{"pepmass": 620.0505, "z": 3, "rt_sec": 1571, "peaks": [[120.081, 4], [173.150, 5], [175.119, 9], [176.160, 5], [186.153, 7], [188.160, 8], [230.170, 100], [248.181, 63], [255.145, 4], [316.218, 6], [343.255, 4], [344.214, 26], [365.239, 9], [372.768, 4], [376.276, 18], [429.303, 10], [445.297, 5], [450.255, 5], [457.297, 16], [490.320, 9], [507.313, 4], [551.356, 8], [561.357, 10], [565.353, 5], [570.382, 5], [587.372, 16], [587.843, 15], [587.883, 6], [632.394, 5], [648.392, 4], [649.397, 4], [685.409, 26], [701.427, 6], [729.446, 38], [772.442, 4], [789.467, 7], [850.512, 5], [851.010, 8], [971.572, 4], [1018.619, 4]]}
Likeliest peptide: (tmt)-NILDSK(tmt)PAANK(tmt) (confident, 99%)
Theoretical neutral mass: 1857.1292 Da
Matched intensity: 62%
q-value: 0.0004
From protein: Coronin (Coro1c, A6J220)
Organism: Rattus norvegicus
Measured neutral mass: 1857.130 Da
Residues whose order the peaks leave open: none
Matched peaks:
m/z 230.170: intact tag
m/z 729.446: y5
m/z 344.214: b1
m/z 685.409: b4
m/z 376.276: y1
m/z 587.372: y7++
m/z 457.297: b2
m/z 561.357: y3
m/z 429.303: a2
m/z 490.320: y2
m/z 701.427: y9++
m/z 316.218: a1
m/z 632.394: y4
m/z 445.297: int. SK(tmt)
m/z 570.382: b3
m/z 565.353: b6++
m/z 649.397: b8++
m/z 772.442: b5

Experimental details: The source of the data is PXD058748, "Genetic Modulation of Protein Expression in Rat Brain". Species of origin: Rattus norvegicus. Recorded for this sample: material: whole brain. Digestion of the proteins employed trypsin. The fragmentation method was HCD, and the measurements were made on Orbitrap Fusion.